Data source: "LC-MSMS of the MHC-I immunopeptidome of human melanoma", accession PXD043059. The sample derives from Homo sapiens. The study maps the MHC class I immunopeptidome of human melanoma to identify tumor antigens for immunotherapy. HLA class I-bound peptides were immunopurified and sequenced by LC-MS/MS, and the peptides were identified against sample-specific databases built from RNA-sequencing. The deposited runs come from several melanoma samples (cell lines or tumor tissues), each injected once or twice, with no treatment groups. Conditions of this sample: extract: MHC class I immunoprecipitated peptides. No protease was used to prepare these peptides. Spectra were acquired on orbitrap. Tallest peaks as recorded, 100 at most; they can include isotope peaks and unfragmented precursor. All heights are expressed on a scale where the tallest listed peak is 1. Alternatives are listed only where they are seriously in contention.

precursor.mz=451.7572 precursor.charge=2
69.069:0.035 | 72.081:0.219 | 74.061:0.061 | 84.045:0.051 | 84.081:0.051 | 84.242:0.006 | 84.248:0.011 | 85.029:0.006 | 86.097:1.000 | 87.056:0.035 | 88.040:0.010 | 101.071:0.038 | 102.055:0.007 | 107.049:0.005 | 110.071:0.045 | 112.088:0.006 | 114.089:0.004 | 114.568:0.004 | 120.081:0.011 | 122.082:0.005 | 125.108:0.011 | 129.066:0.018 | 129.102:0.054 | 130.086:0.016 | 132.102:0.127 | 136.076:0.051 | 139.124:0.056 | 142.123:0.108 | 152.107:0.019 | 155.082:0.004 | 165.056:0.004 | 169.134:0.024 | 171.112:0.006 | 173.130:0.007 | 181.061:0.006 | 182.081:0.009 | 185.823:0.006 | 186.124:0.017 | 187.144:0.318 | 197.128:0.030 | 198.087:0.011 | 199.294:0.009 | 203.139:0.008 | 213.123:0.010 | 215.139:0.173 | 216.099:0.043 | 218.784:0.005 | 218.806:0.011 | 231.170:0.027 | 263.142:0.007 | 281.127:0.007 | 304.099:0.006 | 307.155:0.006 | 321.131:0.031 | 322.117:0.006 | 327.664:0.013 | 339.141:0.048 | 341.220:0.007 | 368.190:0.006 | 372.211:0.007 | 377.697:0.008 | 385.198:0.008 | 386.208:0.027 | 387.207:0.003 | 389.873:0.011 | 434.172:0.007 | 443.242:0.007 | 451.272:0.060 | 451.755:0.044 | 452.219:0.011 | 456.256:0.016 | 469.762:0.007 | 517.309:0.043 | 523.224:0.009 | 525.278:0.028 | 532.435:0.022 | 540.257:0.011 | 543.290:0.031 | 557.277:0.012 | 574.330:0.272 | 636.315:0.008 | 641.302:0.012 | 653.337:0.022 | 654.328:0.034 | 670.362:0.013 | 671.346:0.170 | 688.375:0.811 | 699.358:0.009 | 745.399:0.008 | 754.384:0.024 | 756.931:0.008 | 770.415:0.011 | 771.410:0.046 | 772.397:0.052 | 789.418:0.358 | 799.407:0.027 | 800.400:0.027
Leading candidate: ITNGGRTAL, probability 99%
Mods: none
Precursor mass error: +1.9 ppm
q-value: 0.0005
Protein: Neuralized-like protein 4 (NEURL4, Q96JN8)
Residues: 729-737
Species: Homo sapiens
Peaks accounted for: 74.061 immonium T, 86.097 immonium L/I, 87.056 immonium N, 112.088 immonium R-NH3, 132.102 y1, 187.144 a2, 197.128 b2-H2O, 198.087 internal TN-H2O, 203.139 y2, 215.139 b2, 216.099 internal TN, 368.190 b4-H2O, 377.697 b8-NH3++, 386.208 b4, 443.242 precursor-NH3++, 451.755 precursor++, 517.309 y5, 574.330 y6, 670.362 y7-H2O, 671.346 y7-NH3, 688.375 y7, 754.384 b8-NH3, 771.410 b8, 772.397 y8-NH3, 789.418 y8